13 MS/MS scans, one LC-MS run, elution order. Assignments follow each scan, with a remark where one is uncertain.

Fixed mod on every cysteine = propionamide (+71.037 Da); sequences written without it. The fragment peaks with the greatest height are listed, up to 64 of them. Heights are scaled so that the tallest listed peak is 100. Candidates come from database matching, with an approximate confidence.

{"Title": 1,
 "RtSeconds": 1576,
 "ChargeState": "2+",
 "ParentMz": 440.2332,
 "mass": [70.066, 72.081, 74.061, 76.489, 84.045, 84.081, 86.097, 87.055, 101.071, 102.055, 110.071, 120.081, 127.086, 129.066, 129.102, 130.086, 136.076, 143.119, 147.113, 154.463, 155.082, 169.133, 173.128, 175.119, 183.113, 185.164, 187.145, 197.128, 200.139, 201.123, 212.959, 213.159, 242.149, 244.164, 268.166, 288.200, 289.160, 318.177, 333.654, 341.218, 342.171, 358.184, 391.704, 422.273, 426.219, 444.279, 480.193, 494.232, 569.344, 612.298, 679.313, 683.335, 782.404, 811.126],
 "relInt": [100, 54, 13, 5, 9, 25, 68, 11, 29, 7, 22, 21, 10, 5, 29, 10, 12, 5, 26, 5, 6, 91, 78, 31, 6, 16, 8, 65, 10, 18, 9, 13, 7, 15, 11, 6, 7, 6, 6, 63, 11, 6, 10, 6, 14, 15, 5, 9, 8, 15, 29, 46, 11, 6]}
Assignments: none made
Proposed peptide: unassigned

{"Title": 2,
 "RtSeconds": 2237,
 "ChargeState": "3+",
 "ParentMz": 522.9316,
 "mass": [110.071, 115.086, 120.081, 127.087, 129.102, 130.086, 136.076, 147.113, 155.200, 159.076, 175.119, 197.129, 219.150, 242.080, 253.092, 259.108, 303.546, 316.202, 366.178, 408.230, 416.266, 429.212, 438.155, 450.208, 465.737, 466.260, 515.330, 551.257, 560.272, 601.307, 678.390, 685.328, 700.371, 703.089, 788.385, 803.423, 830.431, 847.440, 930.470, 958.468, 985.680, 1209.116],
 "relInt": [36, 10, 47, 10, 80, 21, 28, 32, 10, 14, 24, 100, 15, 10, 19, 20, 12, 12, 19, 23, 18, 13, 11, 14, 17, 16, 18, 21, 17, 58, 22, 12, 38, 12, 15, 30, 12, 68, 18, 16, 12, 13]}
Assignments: none made
Proposed peptide: unidentified

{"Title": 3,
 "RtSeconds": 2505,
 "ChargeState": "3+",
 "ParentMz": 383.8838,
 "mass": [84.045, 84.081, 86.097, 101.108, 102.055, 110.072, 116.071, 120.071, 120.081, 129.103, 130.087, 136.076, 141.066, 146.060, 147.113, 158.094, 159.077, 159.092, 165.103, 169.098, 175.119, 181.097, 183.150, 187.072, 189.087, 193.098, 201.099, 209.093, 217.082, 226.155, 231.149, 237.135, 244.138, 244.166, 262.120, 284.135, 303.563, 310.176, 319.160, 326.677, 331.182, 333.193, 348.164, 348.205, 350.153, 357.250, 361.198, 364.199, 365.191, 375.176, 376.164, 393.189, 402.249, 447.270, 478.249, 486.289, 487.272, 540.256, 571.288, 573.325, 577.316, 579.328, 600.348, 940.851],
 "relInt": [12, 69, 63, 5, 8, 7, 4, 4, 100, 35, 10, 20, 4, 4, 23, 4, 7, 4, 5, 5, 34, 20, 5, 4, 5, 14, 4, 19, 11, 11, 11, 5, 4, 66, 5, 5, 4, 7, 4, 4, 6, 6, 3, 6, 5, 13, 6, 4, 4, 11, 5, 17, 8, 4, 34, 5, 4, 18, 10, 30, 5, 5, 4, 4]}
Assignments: y1 +K (147.113); y2 +P (244.166); y3 +L (357.250); y4 +E (486.289); y5 +S (573.325); b3 +KMA (331.182); b4 +F (478.249); b5 +V (577.316); y1-H2O (129.103); y1-NH3 (130.087); y2-H2O (226.155); a1 (101.108); SE-CO internal (189.087); SE internal (217.082); MAF internal (350.153); immonium E-H2O (84.045); immonium K-NH3 (84.081); immonium L/I (86.097); immonium E (102.055); immonium F (120.081)
Proposed peptide: KMAFVSELPK
ID confidence: 99%

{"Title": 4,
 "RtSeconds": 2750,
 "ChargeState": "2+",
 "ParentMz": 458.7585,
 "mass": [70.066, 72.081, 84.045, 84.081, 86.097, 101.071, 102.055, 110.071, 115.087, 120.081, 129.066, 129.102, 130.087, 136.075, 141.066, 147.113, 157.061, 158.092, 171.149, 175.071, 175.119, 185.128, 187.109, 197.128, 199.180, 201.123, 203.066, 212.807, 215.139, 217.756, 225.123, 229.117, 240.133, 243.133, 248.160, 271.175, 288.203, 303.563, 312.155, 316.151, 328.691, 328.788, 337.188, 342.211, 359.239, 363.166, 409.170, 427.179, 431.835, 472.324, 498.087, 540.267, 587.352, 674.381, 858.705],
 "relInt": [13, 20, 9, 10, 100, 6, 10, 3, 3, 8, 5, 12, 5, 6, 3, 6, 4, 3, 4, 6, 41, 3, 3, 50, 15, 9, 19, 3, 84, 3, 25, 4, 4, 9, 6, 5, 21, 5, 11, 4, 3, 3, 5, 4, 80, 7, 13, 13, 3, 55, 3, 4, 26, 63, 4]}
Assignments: y1 +R (175.119); y2 +L (288.203); y3 +A (359.239); y4 +I (472.324); y5 +D (587.352); y6 +S (674.381); b2 +EL (243.133); y1-NH3 (158.092); y2-NH3 (271.175); y3-NH3 (342.211); y6-H2O++ (328.691); b2-H2O (225.123); b3-H2O (312.155); b4-H2O (427.179); b5-H2O (540.267); a1 (102.055); a2 (215.139); SD-CO internal (175.071); IA internal (185.128); LS internal (201.123); SD internal (203.066); DI internal (229.117); LSD internal (316.151); immonium E-H2O (84.045); immonium L/I (86.097)
Proposed peptide: ELSDIALR
ID confidence: 98%

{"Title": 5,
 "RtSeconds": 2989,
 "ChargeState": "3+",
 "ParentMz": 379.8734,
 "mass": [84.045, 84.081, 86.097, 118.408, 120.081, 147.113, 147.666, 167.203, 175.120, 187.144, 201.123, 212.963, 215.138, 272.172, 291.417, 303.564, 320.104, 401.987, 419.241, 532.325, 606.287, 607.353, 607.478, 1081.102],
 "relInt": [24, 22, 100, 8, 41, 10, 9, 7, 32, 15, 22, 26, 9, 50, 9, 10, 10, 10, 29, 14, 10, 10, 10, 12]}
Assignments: y1 +R (175.120); y2 +P (272.172); y3 +F (419.241); y4 +L (532.325); b5 (606.287); immonium Q-NH3 (84.045); immonium K-NH3 (84.081); immonium L/I (86.097); immonium F (120.081)
Proposed peptide: KDFSQLFPR
ID confidence: 90%

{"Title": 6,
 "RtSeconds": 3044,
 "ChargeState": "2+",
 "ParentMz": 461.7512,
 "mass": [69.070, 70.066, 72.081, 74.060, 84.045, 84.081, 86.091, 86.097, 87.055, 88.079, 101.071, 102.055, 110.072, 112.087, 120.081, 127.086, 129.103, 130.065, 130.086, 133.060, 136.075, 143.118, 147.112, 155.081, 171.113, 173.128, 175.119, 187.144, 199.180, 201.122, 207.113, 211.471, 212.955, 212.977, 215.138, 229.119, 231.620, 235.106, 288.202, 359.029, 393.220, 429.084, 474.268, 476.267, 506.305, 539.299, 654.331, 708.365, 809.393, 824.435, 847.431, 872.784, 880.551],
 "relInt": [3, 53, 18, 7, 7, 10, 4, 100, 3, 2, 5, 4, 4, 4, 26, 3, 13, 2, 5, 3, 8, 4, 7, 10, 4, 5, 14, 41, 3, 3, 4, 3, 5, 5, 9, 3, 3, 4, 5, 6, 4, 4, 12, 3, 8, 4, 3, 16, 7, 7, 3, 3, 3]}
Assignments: y1 +R (175.119); y3 +AF (393.220); y4 +L (506.305); y6 +SD (708.365); b2 +TL (215.138); a1 (74.060); a2 (187.144); LS-CO internal (173.128); LS internal (201.122); DL internal (229.119); immonium L/I (86.097); immonium R-NH3 (112.087); immonium F (120.081)
Proposed peptide: TLSDLAFR
ID confidence: 35%

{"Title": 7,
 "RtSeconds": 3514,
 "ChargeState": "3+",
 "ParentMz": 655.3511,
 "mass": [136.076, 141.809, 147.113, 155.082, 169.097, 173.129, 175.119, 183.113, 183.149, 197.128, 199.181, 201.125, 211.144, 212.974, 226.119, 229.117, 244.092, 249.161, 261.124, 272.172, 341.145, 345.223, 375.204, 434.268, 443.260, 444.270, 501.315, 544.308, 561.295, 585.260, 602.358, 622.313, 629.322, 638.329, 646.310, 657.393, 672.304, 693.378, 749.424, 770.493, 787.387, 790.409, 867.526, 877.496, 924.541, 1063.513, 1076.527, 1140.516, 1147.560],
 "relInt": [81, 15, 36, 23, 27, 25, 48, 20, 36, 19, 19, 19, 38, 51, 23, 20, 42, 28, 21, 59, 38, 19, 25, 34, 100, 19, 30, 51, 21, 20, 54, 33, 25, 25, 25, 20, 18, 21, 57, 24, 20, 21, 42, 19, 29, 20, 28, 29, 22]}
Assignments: none made
Proposed peptide: not identified
A peptide near this m/z would explain some peaks: VNAGDQPGADLGPLITPQAK [z=3] - y1 (147.113); y4 (443.260); y5 (544.308); b6 (585.260); y6 (657.393); y8 (867.526)

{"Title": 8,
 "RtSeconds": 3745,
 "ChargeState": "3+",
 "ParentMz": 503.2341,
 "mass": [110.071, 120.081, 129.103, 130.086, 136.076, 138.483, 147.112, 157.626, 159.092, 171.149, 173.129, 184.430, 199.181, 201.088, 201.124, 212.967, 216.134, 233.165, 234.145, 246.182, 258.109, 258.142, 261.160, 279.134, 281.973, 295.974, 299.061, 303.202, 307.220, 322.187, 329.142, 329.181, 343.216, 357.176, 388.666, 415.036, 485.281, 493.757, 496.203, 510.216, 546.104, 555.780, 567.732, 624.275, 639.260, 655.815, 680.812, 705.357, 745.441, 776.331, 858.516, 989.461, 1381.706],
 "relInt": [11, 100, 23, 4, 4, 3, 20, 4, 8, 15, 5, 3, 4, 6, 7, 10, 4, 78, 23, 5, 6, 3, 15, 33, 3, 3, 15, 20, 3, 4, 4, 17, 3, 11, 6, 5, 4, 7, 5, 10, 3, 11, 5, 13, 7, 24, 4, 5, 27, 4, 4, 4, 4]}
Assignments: none made
Proposed peptide: no peptide assigned

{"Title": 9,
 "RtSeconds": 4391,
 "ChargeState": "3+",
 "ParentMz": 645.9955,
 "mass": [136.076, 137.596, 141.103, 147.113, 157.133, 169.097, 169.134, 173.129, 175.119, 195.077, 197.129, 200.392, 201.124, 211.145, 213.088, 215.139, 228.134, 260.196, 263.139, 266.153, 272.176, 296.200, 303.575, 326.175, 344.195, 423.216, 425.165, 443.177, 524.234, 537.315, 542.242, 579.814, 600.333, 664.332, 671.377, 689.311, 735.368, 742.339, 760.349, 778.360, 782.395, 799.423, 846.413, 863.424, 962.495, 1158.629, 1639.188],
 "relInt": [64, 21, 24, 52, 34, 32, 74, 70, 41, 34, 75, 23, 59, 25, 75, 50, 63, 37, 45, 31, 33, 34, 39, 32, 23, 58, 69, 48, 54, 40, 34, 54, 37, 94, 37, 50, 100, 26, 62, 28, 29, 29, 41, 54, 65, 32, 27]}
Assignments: y1 +K (147.113); y2 +L (260.196); y6 (664.332); y7 +A (735.368); y8 +Q (863.424); y9 +V (962.495); y11++ +PV (579.814); b7 (778.360); y6-CH4SO (600.333); y8-H2O++ (423.216); b2-H2O (213.088); b4-H2O (443.177); b5-H2O (542.242); b6-H2O (689.311); b7-H2O (760.349); AP-CO internal (141.103); AP internal (169.097); PV-CO internal (169.134); TV-CO internal (173.129); PV internal (197.129); TV internal (201.124); VQ internal (228.134)
Proposed peptide: ETETVFAPVVQAGM[Oxidation]EALK
ID confidence: 90%

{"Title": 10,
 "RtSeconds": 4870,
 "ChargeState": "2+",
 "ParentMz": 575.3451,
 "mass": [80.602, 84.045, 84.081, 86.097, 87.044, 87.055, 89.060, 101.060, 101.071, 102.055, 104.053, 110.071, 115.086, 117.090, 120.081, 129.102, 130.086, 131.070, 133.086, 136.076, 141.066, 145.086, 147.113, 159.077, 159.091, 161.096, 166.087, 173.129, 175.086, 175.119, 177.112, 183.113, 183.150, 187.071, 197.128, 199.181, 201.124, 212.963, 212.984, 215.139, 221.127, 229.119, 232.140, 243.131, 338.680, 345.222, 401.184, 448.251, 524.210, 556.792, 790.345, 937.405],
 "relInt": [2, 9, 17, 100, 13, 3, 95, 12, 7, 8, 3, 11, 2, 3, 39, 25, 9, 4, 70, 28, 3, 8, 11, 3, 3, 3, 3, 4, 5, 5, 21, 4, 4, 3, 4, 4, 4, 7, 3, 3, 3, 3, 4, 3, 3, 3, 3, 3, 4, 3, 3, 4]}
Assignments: none made
Proposed peptide: not identified

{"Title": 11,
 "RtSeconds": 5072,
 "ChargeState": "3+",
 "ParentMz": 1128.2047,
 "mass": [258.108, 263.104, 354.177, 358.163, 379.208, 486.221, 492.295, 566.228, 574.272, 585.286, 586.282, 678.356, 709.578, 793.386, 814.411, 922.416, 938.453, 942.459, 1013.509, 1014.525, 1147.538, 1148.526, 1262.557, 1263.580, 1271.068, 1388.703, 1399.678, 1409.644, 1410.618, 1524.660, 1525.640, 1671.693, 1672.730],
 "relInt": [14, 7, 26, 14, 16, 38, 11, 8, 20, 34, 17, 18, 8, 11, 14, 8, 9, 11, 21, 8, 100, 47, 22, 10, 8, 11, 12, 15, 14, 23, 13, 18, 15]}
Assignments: none made
Proposed peptide: not identified

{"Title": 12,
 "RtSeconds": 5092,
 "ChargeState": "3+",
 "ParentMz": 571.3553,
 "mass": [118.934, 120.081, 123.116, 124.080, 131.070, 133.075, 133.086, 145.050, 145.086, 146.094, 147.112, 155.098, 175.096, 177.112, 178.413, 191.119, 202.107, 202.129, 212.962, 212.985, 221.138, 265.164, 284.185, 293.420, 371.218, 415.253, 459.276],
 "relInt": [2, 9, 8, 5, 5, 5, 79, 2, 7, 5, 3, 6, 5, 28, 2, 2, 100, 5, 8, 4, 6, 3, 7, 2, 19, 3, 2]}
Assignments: none made
Proposed peptide: unidentified

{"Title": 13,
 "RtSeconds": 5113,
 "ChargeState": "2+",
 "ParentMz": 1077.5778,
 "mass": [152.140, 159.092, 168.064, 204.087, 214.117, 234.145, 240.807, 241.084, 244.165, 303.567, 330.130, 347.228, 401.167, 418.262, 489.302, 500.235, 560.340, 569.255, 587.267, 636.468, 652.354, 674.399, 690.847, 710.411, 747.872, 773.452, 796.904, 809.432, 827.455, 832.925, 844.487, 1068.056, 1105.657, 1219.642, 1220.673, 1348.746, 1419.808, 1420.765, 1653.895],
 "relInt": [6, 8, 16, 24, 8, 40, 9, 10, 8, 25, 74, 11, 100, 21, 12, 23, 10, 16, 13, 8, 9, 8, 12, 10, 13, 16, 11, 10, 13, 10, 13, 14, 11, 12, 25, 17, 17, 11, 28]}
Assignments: none made
Proposed peptide: none found

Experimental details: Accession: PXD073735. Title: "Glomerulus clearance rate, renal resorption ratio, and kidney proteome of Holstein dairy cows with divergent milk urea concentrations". Taxon: Bos taurus. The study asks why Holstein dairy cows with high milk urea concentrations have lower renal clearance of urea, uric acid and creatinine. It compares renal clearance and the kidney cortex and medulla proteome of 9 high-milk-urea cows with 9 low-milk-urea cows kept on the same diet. Sample details: strain: German Holstein; material: kidney cortex and medulla; medium: total mixed ration, 15% crude protein. Digestion of the proteins employed trypsin. Analysis was carried out on Q Exactive HF.